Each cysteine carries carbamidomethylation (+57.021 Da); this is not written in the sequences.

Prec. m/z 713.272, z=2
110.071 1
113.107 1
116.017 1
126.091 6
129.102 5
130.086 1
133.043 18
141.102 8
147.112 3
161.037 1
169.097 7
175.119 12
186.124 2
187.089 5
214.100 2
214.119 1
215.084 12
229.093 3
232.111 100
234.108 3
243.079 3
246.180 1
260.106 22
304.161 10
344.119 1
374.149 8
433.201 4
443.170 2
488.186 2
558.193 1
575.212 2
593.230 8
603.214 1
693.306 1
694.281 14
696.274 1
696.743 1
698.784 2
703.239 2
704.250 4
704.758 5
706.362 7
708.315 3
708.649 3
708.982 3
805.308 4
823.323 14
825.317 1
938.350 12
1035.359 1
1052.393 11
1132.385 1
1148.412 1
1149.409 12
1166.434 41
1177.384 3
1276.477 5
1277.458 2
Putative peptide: CVNNDETCEQ[Deamidated]R 99%
Chemical formula: C52H84N18O25S2; Share of listed intensity explained: 75%; Backbone bonds with an ion: 9 of 10; Measured neutral mass: 1424.529 Da
Explained peaks: 133.043 = a1, 175.119 = y1, 186.124 = int VN-CO, 214.119 = int VN, 229.093 = int NN, 232.111 = a2, 260.106 = b2, 304.161 = y2, 344.119 = int NND, 374.149 = b3, 433.201 = y3, 488.186 = b4, 575.212 = y9-NH3++, 593.230 = y4, 603.214 = b5, 694.281 = y5, 704.758 = precursor-NH3++, 805.308 = y6-H2O, 823.323 = y6, 938.350 = y7, 1035.359 = y8-NH3, 1052.393 = y8, 1149.409 = y9-NH3, 1166.434 = y9

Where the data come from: Origin (species): Homo sapiens. Sample conditions: strain: K562; treatment: none (nuclear proteome); extract: nuclear extract, FASP digest; method: label-free, UPS2 spike-in. MS2 fragmentation method: HCD.